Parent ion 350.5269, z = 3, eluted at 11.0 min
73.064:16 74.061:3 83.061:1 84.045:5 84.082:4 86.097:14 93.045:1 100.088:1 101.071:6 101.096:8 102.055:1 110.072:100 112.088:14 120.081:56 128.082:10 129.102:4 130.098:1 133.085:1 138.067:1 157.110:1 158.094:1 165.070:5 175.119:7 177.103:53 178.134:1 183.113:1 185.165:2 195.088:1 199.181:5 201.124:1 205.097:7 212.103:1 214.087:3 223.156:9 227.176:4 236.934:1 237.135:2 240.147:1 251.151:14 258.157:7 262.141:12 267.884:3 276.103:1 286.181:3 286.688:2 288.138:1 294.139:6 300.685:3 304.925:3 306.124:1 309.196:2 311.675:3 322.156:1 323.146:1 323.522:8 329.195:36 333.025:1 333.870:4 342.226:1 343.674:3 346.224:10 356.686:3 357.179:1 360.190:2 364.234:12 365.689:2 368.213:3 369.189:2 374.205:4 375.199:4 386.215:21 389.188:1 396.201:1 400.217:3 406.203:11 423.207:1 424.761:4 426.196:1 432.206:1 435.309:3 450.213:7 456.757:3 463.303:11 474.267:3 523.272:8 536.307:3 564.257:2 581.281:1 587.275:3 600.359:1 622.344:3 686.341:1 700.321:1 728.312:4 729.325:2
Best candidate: HLLVHQM[+15.9949]R (prob. 99%)
Mods: oxidation on M7
Precursor mass error: -1.1 ppm
Matched intensity: 54%
Backbone bonds with an ion: 7 of 7
Source protein: Zinc finger protein 276 (ZNF276, Q8N554)
Residues: 510-517
Protein's organism: Homo sapiens
Neutral mass: 1048.559 Da
Assignments:
84.045	Q-NH3 immonium
86.097	L/I immonium
101.071	Q immonium
110.072	H immonium
112.088	R-NH3 immonium
157.110	y1-H2O
158.094	y1-NH3
175.119	y1
223.156	a2
251.151	b2
258.157	y2-CH4SO
262.141	y4-CH4SO^2
294.139	y4^2
300.685	b5^2
311.675	y5-CH4SO^2
322.156	y2
329.195	precursor-CH4SO^3
343.674	y5^2
346.224	b3-H2O
364.234	b3
386.215	y3-CH4SO
400.217	y6^2
424.761	y7-CH4SO^2
432.206	y3-H2O
435.309	a4
450.213	y3
456.757	y7^2
463.303	b4
523.272	y4-CH4SO
587.275	y4
600.359	b5
622.344	y5-CH4SO
686.341	y5

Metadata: Species of origin: Homo sapiens. Conditions of this sample: treatment: SP1 motif DNA; method: label-free; reduction/alkylation: TCEP and MMTS. The digesting enzyme was trypsin. Tandem mass spectra were obtained by HCD.